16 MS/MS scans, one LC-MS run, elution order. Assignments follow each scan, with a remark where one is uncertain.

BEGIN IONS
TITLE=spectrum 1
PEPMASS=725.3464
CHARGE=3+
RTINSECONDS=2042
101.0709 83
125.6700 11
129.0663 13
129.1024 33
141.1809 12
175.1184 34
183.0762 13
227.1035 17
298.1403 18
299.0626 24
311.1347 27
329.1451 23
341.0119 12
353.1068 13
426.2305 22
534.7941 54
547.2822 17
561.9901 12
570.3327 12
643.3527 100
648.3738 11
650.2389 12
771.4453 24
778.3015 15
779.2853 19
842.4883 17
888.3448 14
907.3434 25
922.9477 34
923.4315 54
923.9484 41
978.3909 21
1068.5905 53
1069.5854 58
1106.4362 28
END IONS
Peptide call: EAQPEAEQAQPEAKPEGGKR plus an aluminium ion in place of three protons (+23.958 Da), site not determined (confidence 90%)
Neutral mass: 2173.017 Da
Matched peaks:
175.12	y1
643.35	y6
771.45	y7
842.49	y8
1068.59	y10
534.79	y10 2+
923.43	y17 2+
329.15	b3
650.24	b6
779.29	b7
907.34	b8
978.39	b9
1106.44	b10
183.08	b2-H2O
311.13	b3-H2O
227.10	PE internal
298.14	PEA internal
101.07	imm Q
1069.59	y10 M+1

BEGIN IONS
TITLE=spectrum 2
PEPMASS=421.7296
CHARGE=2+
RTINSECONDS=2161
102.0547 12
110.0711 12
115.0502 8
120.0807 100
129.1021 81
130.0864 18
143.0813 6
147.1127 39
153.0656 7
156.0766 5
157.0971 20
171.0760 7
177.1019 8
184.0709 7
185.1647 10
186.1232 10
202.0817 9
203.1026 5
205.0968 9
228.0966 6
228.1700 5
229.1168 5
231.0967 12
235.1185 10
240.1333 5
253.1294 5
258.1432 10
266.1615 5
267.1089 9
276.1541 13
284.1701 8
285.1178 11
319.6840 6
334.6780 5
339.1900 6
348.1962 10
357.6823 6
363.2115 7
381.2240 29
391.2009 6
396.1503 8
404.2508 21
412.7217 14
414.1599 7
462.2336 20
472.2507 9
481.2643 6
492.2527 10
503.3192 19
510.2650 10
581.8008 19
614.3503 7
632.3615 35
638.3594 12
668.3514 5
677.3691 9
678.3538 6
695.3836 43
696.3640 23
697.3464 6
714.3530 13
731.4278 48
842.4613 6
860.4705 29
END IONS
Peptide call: FGKEPHK (confidence 99%)
Modified residues: none; Neutral mass: 841.445 Da
Matched peaks:
147.11	y1
284.17	y2
381.22	y3
510.27	y4
638.36	y5
319.68	y5 2+
695.38	y6
348.20	y6 2+
205.10	b2
462.23	b4
129.10	y1-H2O
130.09	y1-NH3
266.16	y2-H2O
363.21	y3-H2O
492.25	y4-H2O
677.37	y6-H2O
678.35	y6-NH3
339.19	y6-H2O 2+
177.10	a2
412.72	precursor-H2O 2+
102.05	imm E
110.07	imm H
120.08	imm F

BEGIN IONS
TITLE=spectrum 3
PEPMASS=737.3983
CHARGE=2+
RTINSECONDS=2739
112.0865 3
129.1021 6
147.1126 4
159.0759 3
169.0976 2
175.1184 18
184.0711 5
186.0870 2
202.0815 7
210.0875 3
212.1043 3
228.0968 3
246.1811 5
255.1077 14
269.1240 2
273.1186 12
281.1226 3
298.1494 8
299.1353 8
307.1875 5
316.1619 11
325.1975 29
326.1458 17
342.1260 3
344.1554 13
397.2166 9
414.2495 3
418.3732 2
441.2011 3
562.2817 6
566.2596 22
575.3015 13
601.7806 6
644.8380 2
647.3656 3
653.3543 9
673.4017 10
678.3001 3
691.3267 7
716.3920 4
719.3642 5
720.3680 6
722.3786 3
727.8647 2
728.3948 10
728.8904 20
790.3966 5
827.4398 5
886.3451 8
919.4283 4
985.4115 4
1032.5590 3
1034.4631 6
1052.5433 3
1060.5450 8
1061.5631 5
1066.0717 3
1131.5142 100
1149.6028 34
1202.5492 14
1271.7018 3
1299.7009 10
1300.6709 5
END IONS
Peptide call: APRPPQPASSAPAAR (confidence 80%)
Neutral mass: 1472.782 Da
Matched peaks:
175.12	y1
414.25	y4
827.44	y9
1052.54	y11
1149.60	y12
575.30	y12 2+
653.35	y13 2+
169.10	b2
325.20	b3
647.37	b6
1060.55	b11
1299.70	b14
397.22	y4-NH3
644.84	y13-NH3 2+
307.19	b3-H2O
1032.56	a11
728.39	precursor-H2O 2+
728.89	precursor-NH3 2+
112.09	imm R-NH3

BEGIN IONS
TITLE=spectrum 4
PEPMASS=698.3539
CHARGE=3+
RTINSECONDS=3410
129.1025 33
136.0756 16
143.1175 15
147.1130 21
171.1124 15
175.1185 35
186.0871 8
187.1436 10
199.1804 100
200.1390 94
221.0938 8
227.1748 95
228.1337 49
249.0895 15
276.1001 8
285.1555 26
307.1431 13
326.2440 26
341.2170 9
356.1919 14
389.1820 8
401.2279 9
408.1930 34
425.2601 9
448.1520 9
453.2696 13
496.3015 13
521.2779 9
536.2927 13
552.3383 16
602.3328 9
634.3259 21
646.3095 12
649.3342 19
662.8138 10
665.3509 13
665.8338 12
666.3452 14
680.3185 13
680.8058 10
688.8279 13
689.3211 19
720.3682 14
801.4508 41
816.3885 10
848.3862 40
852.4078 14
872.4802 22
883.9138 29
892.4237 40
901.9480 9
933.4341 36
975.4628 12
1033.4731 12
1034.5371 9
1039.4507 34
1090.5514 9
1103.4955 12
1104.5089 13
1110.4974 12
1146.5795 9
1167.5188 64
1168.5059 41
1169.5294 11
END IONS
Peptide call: IIVAGGQESM(+15.99)SMAPHAAHLR with an M+1 precursor (confidence 90%) or IIVAGGQESMSM(+15.99)APHAAHLR with an M+1 precursor (confidence 5%)
The site of the modification is ambiguous.
Modified residues: oxidation on M10; Neutral mass: 2092.040 Da (M+1 peak)
Matched peaks (top candidate):
175.12	y1
425.26	y3
496.30	y4
801.45	y7
401.23	y7 2+
872.48	y8
1090.55	y10
662.81	y12 2+
848.39	y16 2+
883.91	y17 2+
933.43	y18 2+
227.17	b2
326.24	b3
816.39	y16-CH4SO 2+
199.18	a2
186.09	AGG internal
228.13	VAG internal
285.16	VAGG internal
341.22	IVAG internal

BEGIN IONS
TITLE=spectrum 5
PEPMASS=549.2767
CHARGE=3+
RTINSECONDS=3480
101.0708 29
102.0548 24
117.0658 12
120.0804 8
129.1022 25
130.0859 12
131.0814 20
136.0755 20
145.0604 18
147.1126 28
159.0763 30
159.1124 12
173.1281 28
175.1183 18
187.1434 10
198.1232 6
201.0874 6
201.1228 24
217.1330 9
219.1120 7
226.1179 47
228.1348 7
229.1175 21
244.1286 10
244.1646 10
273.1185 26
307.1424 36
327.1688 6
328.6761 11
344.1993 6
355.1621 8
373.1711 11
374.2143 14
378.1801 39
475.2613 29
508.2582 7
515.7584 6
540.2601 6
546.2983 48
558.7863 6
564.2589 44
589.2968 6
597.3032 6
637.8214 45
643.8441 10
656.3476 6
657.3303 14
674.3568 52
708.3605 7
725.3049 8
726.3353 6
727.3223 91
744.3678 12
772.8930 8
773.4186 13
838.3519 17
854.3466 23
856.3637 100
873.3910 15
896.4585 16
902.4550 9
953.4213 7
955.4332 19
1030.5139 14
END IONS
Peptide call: ASQGASLEEVQATAQR (confidence 90%)
Modified residues: none; Neutral mass: 1644.808 Da
Matched peaks:
175.12	y1
374.21	y3
475.26	y4
546.30	y5
674.36	y6
773.42	y7
744.37	y14 2+
159.08	b2
873.39	b9
656.35	y6-H2O
657.33	y6-NH3
328.68	y6-H2O 2+
597.30	b7-H2O
726.34	b8-H2O
727.32	b8-NH3
856.36	b9-NH3
955.43	b10-NH3
131.08	a2
173.13	SL-CO internal
201.12	SL internal
226.12	ATA-H2O internal
228.13	VQ internal
229.12	EV internal
244.13	ATA internal
273.12	SQG internal
101.07	imm Q
102.05	imm E

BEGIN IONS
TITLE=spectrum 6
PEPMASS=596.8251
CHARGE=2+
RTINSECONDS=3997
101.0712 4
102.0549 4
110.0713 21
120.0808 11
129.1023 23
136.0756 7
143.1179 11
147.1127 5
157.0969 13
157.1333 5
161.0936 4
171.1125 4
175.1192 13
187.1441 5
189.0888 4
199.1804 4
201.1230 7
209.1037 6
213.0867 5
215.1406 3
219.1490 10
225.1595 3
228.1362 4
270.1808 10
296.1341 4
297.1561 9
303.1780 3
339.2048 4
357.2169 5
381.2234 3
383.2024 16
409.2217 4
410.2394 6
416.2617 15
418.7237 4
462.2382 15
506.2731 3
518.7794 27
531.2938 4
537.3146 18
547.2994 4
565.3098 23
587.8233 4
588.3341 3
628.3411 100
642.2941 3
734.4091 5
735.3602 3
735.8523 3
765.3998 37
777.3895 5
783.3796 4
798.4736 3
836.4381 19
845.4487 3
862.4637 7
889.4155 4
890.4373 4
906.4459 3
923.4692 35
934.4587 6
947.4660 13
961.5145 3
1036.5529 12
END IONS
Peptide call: GVLSAHPDLAGR (confidence 99%)
Modified residues: none; Neutral mass: 1191.636 Da
Matched peaks:
175.12	y1
303.18	y3
416.26	y4
531.29	y5
628.34	y6
765.40	y7
383.20	y7 2+
836.44	y8
418.72	y8 2+
923.47	y9
462.24	y9 2+
1036.55	y10
518.78	y10 2+
157.10	b2
270.18	b3
357.22	b4
565.31	b6
777.39	b8
961.51	b10
906.45	y9-NH3
339.20	b4-H2O
410.24	b5-H2O
547.30	b6-H2O
129.10	a2
537.31	a6
587.82	precursor-H2O 2+
201.12	LS internal
209.10	AH internal
213.09	PD internal
296.13	SAH internal
409.22	LSAH internal
110.07	imm H

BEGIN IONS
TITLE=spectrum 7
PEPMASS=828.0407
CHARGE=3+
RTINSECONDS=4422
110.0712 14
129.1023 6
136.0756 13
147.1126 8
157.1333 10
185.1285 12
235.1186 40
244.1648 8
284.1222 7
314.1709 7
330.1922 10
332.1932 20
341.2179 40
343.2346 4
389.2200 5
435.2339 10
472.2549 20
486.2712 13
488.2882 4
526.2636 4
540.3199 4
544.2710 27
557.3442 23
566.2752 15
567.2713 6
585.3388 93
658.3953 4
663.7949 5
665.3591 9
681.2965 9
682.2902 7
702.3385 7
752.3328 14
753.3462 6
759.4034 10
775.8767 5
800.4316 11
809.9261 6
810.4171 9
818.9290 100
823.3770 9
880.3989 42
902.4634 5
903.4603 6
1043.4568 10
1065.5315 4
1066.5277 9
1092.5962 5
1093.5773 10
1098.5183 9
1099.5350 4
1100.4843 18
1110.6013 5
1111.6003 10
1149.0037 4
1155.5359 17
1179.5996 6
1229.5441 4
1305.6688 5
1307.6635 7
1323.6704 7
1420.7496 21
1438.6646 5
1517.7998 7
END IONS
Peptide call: LAEINRGNDDGPEGYGAADMPYR with an M+1 precursor (confidence 99%)
Modified residues: none; Neutral mass: 2481.100 Da (M+1 peak)
Matched peaks:
435.23	y3
566.28	y4
681.30	y5
752.33	y6
823.38	y7
880.40	y8
1043.46	y9
1100.48	y10
1229.54	y11
663.79	y12 2+
1149.00	y21 2+
185.13	b2
314.17	b3
1098.52	b10
1155.54	b11
1438.66	b14
157.13	a2
284.12	GPE internal
136.08	imm Y

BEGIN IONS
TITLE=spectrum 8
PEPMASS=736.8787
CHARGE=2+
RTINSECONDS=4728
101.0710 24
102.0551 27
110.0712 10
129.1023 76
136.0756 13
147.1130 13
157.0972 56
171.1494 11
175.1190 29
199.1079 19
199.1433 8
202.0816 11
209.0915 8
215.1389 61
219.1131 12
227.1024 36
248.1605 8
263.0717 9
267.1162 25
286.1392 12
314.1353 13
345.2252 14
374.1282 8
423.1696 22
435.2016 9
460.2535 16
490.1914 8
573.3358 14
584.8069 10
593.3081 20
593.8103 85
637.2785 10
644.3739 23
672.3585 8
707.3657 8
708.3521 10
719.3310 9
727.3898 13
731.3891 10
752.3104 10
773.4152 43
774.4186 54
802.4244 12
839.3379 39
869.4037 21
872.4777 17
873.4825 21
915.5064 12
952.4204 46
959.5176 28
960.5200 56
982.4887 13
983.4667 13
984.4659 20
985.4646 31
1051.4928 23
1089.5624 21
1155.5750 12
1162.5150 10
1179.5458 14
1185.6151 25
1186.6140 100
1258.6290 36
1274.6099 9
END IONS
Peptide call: GVEPESVEAIDAVR with an M+2 precursor (confidence 99%)
Modified residues: none; Neutral mass: 1471.743 Da (M+2 peak)
Matched peaks:
175.12	y1
345.23	y3
460.25	y4
573.34	y5
644.37	y6
773.42	y7
872.48	y8
959.52	y9
1185.62	y11
593.31	y11 2+
707.37	y13 2+
157.10	b2
286.14	b3
1179.55	b12-H2O
129.10	a2
314.14	PES internal
102.06	imm E
593.81	y11 2+ M+1
774.42	y7 M+1
873.48	y8 M+1
960.52	y9 M+1
1186.61	y11 M+1

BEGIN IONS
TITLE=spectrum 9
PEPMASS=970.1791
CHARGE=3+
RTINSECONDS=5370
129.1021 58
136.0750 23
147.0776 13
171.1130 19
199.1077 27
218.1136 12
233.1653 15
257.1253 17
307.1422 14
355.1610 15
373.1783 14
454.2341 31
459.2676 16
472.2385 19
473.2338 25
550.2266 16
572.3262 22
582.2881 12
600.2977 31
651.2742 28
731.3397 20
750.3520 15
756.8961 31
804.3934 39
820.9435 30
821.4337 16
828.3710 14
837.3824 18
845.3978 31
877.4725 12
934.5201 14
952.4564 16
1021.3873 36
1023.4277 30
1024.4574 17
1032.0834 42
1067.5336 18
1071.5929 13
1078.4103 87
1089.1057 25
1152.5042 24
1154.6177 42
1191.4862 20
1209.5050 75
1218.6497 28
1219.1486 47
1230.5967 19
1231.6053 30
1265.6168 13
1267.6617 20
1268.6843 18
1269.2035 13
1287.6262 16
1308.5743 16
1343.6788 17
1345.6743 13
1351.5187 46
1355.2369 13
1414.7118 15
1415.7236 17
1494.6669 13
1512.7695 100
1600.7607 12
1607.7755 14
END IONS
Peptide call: TPSSVQMNPVLLKPQSENGSQIIVQGR with an M+1 precursor (confidence 85%)
Modified residues: none; Neutral mass: 2907.515 Da (M+1 peak)
Matched peaks:
459.27	y4
1071.59	y10
1415.72	y13
1512.77	y14
756.90	y14 2+
820.94	y15 2+
877.47	y16 2+
1032.08	y19 2+
1089.11	y20 2+
1154.62	y21 2+
1218.65	y22 2+
1355.24	y25 2+
199.11	b2
373.18	b4
472.24	b5
600.30	b6
731.34	b7
845.40	b8
1267.66	b12
355.16	b4-H2O
454.23	b5-H2O
582.29	b6-H2O
828.37	b8-NH3
1024.46	b10-NH3
171.11	a2
1219.15	y22 2+ M+1

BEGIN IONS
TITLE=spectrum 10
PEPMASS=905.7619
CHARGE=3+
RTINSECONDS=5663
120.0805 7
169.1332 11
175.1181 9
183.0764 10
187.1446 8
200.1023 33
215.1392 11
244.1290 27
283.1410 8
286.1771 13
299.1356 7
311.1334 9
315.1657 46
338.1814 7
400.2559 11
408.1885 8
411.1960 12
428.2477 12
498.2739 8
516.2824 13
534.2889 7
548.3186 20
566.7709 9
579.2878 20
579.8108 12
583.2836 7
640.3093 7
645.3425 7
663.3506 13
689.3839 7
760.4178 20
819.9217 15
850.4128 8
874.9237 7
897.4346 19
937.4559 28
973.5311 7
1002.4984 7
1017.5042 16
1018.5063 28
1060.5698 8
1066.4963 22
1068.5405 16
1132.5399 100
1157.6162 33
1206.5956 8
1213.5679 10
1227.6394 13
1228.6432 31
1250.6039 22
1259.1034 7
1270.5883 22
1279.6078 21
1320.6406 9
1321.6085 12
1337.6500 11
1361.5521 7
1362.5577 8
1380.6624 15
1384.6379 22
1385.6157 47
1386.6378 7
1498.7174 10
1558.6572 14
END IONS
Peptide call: AQYTM(+15.99)TFDHYSPVPSNVATEIQAK with an M+1 precursor (confidence 50%)
Neutral mass: 2714.264 Da (M+1 peak)
Matched peaks:
689.38	y6
760.42	y7
973.53	y9
1060.57	y10
1157.62	y11
200.10	b2
1361.55	b11
183.08	b2-NH3
120.08	imm F
1362.56	b11 M+1

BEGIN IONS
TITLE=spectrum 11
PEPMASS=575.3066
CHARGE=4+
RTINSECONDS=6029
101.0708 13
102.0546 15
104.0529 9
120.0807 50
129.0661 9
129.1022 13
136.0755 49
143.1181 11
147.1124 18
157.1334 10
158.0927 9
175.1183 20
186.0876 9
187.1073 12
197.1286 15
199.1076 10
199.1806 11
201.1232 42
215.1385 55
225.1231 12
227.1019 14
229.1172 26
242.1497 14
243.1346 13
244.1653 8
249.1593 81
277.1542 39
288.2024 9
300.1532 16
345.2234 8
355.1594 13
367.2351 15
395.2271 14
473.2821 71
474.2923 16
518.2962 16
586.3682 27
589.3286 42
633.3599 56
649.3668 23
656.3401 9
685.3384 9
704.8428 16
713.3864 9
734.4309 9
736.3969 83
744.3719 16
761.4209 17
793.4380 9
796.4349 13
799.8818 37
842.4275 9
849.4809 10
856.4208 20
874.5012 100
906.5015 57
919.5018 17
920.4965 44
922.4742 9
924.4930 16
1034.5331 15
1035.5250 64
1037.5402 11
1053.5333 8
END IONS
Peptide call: DIARPDVMRGEETQLLGALGR with an M+1 precursor (confidence 90%)
Modified residues: none; Neutral mass: 2297.197 Da (M+1 peak)
Matched peaks:
175.12	y1
345.22	y3
473.28	y5
586.37	y6
229.12	b2
300.15	b3
277.15	b5 2+
799.88	b14 2+
856.42	b15 2+
158.09	y1-NH3
1053.53	b20-NH3 2+
201.12	a2
242.15	LGA internal
101.07	imm Q
102.05	imm E
104.05	imm M

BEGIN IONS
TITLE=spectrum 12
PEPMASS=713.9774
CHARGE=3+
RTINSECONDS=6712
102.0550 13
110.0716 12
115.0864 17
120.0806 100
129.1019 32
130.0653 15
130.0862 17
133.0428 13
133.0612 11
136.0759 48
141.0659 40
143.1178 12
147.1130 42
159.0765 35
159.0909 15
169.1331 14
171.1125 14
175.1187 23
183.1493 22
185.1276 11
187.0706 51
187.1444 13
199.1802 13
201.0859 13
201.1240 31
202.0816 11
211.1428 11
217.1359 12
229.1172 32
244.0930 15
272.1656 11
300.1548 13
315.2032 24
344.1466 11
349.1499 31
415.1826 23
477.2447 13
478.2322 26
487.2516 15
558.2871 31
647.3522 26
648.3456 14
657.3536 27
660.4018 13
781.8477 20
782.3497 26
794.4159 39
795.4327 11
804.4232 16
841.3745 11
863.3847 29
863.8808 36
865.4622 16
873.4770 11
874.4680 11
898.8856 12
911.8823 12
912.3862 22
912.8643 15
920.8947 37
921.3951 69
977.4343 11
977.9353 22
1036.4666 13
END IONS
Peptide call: ADIDYGTAEAETAFGIC(+57.02)GIK and a calcium ion in place of two protons (+37.947 Da), position not fixed by the fragments (confidence 40%)
Neutral mass: 2138.910 Da
Matched peaks:
147.11	y1
477.24	y4
647.35	y6
794.42	y7
865.46	y8
781.85	y15 2+
863.38	y16 2+
920.89	y17 2+
977.43	y18 2+
187.07	b2
300.15	b3
415.18	b4
129.10	y1-H2O
130.09	y1-NH3
911.88	y17-H2O 2+
912.39	y17-NH3 2+
159.08	a2
272.17	a3
344.15	DID internal
102.06	imm E
120.08	imm F
133.04	imm C(cam)
136.08	imm Y
782.35	y15 2+ M+1
863.88	y16 2+ M+1
921.40	y17 2+ M+1
977.94	y18 2+ M+1

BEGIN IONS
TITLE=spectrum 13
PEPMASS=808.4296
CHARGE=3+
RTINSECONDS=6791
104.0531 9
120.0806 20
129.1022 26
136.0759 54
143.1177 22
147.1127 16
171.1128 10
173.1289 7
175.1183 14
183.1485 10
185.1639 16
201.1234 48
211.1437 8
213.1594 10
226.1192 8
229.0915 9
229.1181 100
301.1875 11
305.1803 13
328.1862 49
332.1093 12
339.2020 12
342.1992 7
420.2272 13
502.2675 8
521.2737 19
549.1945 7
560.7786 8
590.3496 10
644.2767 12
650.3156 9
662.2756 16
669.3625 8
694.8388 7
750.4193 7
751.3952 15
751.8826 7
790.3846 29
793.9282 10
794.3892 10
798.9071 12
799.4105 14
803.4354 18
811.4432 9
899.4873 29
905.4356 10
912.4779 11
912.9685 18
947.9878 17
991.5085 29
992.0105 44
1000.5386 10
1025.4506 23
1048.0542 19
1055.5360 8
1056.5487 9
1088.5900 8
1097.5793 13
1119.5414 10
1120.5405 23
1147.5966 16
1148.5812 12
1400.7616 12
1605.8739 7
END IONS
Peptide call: VEVLSASEGEAGGYKEIIATITGK with an M+1 precursor (confidence 90%)
Modified residues: none; Neutral mass: 2422.267 Da (M+1 peak)
Matched peaks:
147.11	y1
305.18	y3
590.35	y6
912.48	y18 2+
947.99	y19 2+
991.51	y20 2+
1048.05	y21 2+
1097.58	y22 2+
229.12	b2
328.19	b3
129.10	y1-H2O
1088.59	y22-H2O 2+
201.12	a2
342.20	EVL internal
136.08	imm Y
992.01	y20 2+ M+1

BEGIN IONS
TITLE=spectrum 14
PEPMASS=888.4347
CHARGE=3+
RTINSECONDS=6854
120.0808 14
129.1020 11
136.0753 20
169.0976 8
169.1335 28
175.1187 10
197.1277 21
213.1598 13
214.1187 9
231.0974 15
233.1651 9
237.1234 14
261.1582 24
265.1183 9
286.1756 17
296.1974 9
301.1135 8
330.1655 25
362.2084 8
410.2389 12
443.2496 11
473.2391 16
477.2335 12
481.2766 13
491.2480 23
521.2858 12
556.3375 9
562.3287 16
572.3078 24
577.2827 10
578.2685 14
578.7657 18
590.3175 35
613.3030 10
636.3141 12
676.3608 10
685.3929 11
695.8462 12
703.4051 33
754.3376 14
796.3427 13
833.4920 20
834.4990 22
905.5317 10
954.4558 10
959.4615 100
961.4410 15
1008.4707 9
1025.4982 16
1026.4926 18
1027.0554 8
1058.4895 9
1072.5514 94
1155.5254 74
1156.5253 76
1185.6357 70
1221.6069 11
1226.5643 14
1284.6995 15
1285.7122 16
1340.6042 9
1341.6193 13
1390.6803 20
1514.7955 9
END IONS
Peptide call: ANDPNLETVAPVVNAPVYC(+57.02)DGAAFR with an M+3 precursor (confidence 99%)
Modified residues: carbamidomethylation on C19; Neutral mass: 2662.282 Da (M+3 peak)
Matched peaks:
175.12	y1
521.29	y5
636.31	y6
796.34	y7
1058.49	y9
1155.53	y10
578.27	y10 2+
1226.56	y11
1340.60	y12
301.11	b3
754.34	b7
954.46	b9
1025.50	b10
1221.61	b12
1008.47	b10-NH3
296.20	PVV internal
330.17	ETV internal
410.24	PVVN internal
443.25	LETV internal
481.28	PVVNA internal
120.08	imm F
136.08	imm Y
578.77	y10 2+ M+1
1026.49	b10 M+1
1156.53	y10 M+1
1341.62	y12 M+1

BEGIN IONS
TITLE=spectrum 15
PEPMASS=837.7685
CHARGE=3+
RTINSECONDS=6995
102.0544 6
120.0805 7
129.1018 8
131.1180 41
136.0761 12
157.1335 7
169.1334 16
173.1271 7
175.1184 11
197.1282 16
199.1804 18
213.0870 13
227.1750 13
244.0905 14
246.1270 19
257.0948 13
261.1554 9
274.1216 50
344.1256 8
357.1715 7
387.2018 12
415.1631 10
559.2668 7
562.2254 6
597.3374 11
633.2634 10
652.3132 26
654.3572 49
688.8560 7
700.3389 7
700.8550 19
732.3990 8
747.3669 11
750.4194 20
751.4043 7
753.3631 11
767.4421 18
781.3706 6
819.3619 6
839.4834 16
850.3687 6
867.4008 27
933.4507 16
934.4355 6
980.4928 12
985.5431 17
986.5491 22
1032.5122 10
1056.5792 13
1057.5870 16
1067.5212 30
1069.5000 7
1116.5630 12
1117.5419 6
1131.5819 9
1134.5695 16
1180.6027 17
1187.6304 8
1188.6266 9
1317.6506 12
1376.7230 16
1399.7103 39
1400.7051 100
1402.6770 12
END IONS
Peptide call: ILEGYGVTETAPVISINTPMYNK with an M+1 precursor (confidence 90%)
Modified residues: none; Neutral mass: 2510.284 Da (M+1 peak)
Matched peaks:
261.16	y2
652.31	y5
753.36	y6
867.40	y7
980.49	y8
1067.52	y9
1180.60	y10
1376.72	y12
227.18	b2
732.40	b7
1134.57	b11
129.10	y1-H2O
850.37	y7-NH3
1116.56	b11-H2O
199.18	a2
102.05	imm E
136.08	imm Y

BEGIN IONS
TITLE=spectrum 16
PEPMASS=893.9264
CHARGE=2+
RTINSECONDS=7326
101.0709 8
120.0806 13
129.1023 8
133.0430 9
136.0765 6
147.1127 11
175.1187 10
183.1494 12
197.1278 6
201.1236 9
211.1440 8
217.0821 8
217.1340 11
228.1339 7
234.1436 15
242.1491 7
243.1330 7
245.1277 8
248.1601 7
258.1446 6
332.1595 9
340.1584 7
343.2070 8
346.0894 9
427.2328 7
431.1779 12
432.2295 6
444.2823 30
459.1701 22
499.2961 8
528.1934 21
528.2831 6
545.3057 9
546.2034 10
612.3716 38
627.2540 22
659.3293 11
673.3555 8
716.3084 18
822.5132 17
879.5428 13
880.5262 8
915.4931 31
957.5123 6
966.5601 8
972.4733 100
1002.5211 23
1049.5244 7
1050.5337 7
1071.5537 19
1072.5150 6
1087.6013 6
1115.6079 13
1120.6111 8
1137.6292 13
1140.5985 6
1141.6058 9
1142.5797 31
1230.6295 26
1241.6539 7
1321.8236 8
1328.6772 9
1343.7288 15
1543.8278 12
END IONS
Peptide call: C(+39.99)MAISVAVPVGEETANR (confidence 40%)
Neutral mass: 1785.838 Da
Matched peaks:
175.12	y1
972.47	y9
1142.58	y11
1241.65	y12
1328.68	y13
346.09	b3
459.17	b4
546.20	b5
716.31	b7
528.19	b5-H2O
431.18	a4
258.14	SVA internal

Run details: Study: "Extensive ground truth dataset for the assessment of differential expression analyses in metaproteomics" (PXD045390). A ground-truth metaproteomics dataset built to benchmark statistical methods for differential protein abundance. Six microbes were grown in biological quadruplicate under one or two conditions (temperature, light, medium, or closely related strains) and their peptides were mixed at defined ratios into three background matrices (mouse feces, sterile corn root, gnotobiotic mouse feces), giving 13 mixes of different complexity in quadruplicate; pure cultures were also measured. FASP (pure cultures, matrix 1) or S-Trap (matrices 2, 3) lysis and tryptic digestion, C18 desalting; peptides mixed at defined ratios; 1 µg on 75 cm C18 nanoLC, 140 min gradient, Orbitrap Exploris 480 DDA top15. Protease for the digest: trypsin. MS/MS on Orbitrap Exploris 480, fragmentation by HCD.